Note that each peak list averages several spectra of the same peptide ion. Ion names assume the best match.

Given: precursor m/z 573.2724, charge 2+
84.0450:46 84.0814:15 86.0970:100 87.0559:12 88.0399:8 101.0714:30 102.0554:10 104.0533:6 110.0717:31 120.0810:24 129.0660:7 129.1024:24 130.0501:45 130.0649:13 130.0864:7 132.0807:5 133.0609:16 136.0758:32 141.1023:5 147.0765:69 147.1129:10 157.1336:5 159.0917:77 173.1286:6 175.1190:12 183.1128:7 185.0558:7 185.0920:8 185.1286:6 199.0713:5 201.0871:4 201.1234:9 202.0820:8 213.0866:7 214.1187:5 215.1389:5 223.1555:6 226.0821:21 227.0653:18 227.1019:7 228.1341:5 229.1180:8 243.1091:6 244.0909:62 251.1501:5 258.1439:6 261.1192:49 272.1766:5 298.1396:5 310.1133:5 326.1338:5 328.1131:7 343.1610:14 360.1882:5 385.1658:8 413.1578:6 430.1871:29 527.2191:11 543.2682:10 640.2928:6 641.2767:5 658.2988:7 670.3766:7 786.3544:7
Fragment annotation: y1 (147.0765); y2 (261.1192); y3 (360.1882); b3 (430.1871); b4 (543.2682); b5 (658.2988); b6 (786.3544); y1-H2O (129.0660); y1-NH3 (130.0501); y2-H2O (243.1091); y2-NH3 (244.0909); y3-NH3 (343.1610); b5-H2O (640.2928); int(LD-CO) (201.1234); int(VN) (214.1187); int(QV) (228.1341); int(LD) (229.1180); immonium Q-NH3 (84.0450); immonium L/I (86.0970); immonium N (87.0559); immonium D (88.0399); immonium Q (101.0714); immonium W (159.0917)
Candidate: WGWLDQVNQ (confident, 99%)
Calculated mass: 1144.5302 Da
Share of listed intensity explained: 60%
Bonds covered: 6 of 8
From protein: Branched-chain-amino-acid aminotransferase (ilvE, P0AB80)
Location: 301-309
Taxon: Escherichia coli
Residues the ladder does not order: W1-W3

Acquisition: Taxonomy: Escherichia coli. Fragmentation technique: HCD.